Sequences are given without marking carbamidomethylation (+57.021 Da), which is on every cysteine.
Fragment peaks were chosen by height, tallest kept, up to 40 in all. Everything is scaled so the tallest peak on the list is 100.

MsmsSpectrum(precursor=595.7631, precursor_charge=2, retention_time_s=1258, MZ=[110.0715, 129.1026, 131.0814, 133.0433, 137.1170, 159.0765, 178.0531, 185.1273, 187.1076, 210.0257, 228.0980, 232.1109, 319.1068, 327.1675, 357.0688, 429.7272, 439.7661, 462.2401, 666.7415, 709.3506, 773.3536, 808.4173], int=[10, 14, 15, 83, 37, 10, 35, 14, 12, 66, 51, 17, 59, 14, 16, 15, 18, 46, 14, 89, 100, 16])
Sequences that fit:
1. SACVPNM(+15.99)TER(+10.01) (confidence 60%)
Fragment annotation:
185.1273 → y1
773.3536 → y6
159.0765 → b2
319.1068 → b3
709.3506 → y6-CH4SO
808.4173 → y7-CH4SO
131.0814 → a2
133.0433 → imm C(cam)

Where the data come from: SILAC-labeled Huh7.5 cells, biotin labeling, streptavidin pull-down of mixed light/heavy lysates, SDS-PAGE and in-gel trypsin digestion; nanoAcquity C18 60 min gradient, Q Exactive DDA top15 HCD. Recorded for this sample: organism: Homo sapiens; hepatitis C virus; strain: Huh7.5; material: cell lysate streptavidin pull-down; extract: biotinylated proteins, streptavidin enrichment, in-gel trypsin digest. The digesting enzyme was trypsin. Fragmentation was carried out by HCD, with Q Exactive as the instrument.